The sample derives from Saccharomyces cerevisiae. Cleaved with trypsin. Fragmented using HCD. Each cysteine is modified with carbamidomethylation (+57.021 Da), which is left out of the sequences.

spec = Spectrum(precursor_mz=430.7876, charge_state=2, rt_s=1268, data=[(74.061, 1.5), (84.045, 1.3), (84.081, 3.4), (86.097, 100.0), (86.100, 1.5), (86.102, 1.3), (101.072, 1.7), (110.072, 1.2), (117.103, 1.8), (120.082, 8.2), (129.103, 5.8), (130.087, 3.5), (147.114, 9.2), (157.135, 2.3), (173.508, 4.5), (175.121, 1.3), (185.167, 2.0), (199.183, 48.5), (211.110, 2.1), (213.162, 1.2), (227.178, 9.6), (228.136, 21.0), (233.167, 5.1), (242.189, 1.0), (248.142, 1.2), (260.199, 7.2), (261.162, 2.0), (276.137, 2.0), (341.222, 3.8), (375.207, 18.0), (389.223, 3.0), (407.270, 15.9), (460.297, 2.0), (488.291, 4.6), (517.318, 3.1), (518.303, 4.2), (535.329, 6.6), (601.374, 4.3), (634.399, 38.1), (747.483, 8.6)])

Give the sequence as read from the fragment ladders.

The precursor appears at m/z 430.7876 with charge 2+; its neutral mass is 859.561 Da.

The y-ion series, read from the C-terminus, with a start of 19.018 (water plus a proton):
y1 147.114: +128.096 = K
y2 260.199: +113.085 = L/I
y3 407.270: +147.071 = F
y4 535.329: +128.059 = Q
y5 634.399: +99.070 = V
y6 747.483: +113.084 = L/I
Last y ion to MH+: 113.08 = L/I

From the N-terminus, the b series, with one proton (1.007) as its origin:
b2 227.178: +226.171 = possibly L/I + L/I
b? 601.374: +374.196 = an unread stretch
End of the b ladder to MH+ - H2O: 241.18 = perhaps K + L/I (order unknown)

For the matched peptide, LIVQFLK, the calculated mass is 859.553 Da. The masses do not tell L from I, so that choice is not read from the ladders.

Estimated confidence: confident
Fragment ions:
| m/z | ion |
|---|---|
| 84.05 | imm. Q-NH3 |
| 84.08 | imm. K-NH3 |
| 86.10 | imm. L/I |
| 101.07 | imm. Q |
| 120.08 | imm. F |
| 129.10 | y1-H2O |
| 130.09 | y1-NH3 |
| 147.11 | y1 |
| 185.17 | internal IV-CO |
| 199.18 | a2 |
| 213.16 | internal IV |
| 227.18 | b2 |
| 228.14 | internal VQ |
| 233.17 | internal FL-CO |
| 242.19 | y2-H2O |
| 248.14 | internal QF-CO |
| 260.20 | y2 |
| 261.16 | internal FL |
| 276.14 | internal QF |
| 341.22 | internal IVQ |
| 375.21 | internal VQF |
| 389.22 | internal QFL |
| 407.27 | y3 |
| 488.29 | internal IVQF |
| 517.32 | y4-H2O |
| 518.30 | y4-NH3 |
| 535.33 | y4 |
| 601.37 | b5 |
| 634.40 | y5 |
| 747.48 | y6 |